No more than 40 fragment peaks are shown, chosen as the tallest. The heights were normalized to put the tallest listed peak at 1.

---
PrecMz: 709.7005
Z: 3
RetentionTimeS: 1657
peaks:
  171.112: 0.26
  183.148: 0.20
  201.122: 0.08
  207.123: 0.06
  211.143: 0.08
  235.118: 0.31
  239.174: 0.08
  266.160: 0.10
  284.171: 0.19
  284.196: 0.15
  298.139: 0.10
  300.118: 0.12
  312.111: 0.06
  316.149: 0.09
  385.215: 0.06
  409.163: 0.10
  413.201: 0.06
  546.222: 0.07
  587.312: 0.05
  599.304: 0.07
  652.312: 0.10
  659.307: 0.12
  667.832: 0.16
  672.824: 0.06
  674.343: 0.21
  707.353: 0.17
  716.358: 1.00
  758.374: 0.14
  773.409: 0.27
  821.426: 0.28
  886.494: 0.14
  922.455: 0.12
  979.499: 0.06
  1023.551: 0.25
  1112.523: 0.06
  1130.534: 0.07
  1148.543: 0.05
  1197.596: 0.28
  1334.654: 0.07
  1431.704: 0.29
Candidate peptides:
* GLLSDPIPHC(+71.04)HIVSTTTHK: 90%
Modified residues: propionamide on C10 | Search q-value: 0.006 | Protein: Serine hydroxymethyltransferase (glyA, A5FEF4) | Organism: Flavobacterium johnsoniae | Observed mass: 2126.080 Da | Order not shown by the fragments: G1-L2, S4-I7, H18-K19
Peak identities:
y12++ 716.358
internal PH 235.118
y12 1431.704
b15++ 821.426
y10 1197.596
y7 773.409
b2 171.112
y9 1023.551
y6 674.343
internal PI-CO 183.148
y2 284.171
y12-H2O++ 707.353
y11++ 667.832
b3 284.196
y8 886.494
internal PHC(+71.04)HIV 758.374
internal SDP 300.118
internal PHC(+71.04)HI 659.307
y2-H2O 266.160
internal PHC(+71.04) 409.163
internal LSD-H2O 298.139
internal LSD 316.149
internal LS 201.122
internal PI 211.143
y10++ 599.304
y11 1334.654
internal PHC(+71.04)H 546.222
y3 385.215
internal LSDP 413.201
internal PH-CO 207.123
internal HC(+71.04) 312.111
y5 587.312

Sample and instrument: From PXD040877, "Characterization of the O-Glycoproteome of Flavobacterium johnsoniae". Source species: Flavobacterium johnsoniae UW101. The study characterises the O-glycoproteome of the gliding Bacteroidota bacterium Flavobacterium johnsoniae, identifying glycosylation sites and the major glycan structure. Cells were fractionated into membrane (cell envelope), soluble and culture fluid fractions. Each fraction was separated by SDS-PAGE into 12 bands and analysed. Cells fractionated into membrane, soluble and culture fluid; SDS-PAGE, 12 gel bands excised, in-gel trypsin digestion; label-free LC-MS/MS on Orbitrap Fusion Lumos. Conditions of this sample: strain: UW101; material: soluble fraction; extract: SDS-PAGE gel bands, trypsin digest. Digestion of the proteins employed trypsin. What were the spectra measured on? Orbitrap Fusion Lumos.